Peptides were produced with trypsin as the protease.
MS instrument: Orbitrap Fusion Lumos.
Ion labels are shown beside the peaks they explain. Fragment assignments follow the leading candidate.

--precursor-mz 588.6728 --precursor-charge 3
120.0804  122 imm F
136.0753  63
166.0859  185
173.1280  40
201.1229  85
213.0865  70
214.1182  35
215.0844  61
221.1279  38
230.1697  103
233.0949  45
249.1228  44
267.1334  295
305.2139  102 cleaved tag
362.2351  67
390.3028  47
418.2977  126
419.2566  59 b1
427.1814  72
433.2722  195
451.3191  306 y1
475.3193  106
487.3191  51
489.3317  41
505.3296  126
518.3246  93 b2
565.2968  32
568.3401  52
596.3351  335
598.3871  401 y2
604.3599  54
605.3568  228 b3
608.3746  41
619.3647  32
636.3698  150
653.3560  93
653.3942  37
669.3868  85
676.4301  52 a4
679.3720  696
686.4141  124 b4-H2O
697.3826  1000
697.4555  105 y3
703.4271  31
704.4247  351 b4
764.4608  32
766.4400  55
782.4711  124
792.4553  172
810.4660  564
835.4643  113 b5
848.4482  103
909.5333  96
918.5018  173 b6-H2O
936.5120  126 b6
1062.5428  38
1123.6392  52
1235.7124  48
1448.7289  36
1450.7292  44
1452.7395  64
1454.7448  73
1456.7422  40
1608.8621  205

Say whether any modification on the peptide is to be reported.
Yes, the peptide carries a TMTpro tag on the N-terminus and a TMTpro tag on K10.

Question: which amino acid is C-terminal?
K, lysine.

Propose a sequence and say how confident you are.
[TMTpro]-NVSVMTMVFK[TMTpro]
ID confidence: high

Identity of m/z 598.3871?
That's y2 at m/z 598.3871, in other words the last 2 residues (FK), charge 1+.